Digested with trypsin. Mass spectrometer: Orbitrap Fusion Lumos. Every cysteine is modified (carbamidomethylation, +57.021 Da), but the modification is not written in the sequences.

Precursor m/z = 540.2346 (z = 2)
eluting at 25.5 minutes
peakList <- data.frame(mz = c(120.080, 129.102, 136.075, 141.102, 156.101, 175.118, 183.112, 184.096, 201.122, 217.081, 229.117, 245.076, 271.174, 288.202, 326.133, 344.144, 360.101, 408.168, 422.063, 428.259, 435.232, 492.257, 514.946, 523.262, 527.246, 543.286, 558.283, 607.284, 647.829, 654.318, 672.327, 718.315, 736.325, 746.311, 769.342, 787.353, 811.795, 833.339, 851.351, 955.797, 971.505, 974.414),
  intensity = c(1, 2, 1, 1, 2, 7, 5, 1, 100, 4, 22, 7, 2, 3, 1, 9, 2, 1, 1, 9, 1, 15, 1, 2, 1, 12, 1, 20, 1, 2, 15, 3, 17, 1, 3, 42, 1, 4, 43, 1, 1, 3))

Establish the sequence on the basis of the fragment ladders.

For the precursor at m/z 540.2346 in charge state 2+, the neutral mass is 1078.455 Da.

From a start of water plus a proton (19.018), the y ions read from the C-terminal end:
y1 175.118: +156.100 = R
y2 288.202: +113.084 = L/I
y3 435.232: +147.030 = M(+15.99)
y4 492.257: +57.025 = G
y5 607.284: +115.027 = possibly D
y6 736.325: +129.041 = E
y7 851.351: +115.026 = D
What is left from the last y ion to MH+: 228.11 = a gap consistent with D + L/I, or E + V, or M + P

Reading from the N-terminal end, the b series starts at a proton (1.007):
b2 229.117: +228.110 = a gap consistent with D + L/I, or E + V, or M + P
b3 344.144: +115.027 = D

So far the sequence reads [228.110 Da]DE[115.027 Da]GM[Oxidation]LR, with masses in place of the unread parts. Each L may be isoleucine.

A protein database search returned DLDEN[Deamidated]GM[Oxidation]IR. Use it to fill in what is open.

228.110 = DL (calculated 228.111)
115.027 = N[Deamidated] (calculated 115.027)
Its calculated mass is 1078.460 Da, and the precursor gives 1078.455.

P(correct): 0.99
Peaks accounted for: 175.118 y1, 288.202 y2, 435.232 y3, 492.257 y4, 607.284 y5, 736.325 y6, 851.351 y7, 229.117 b2, 344.144 b3, 271.174 y2-NH3, 428.259 y4-CH4SO, 543.286 y5-CH4SO, 672.327 y6-CH4SO, 718.315 y6-H2O, 787.353 y7-CH4SO, 833.339 y7-H2O, 326.133 b3-H2O, 201.122 a2, 217.081 internal-DE-CO, 245.076 internal-DE, 360.101 internal-DEN[Deamidated]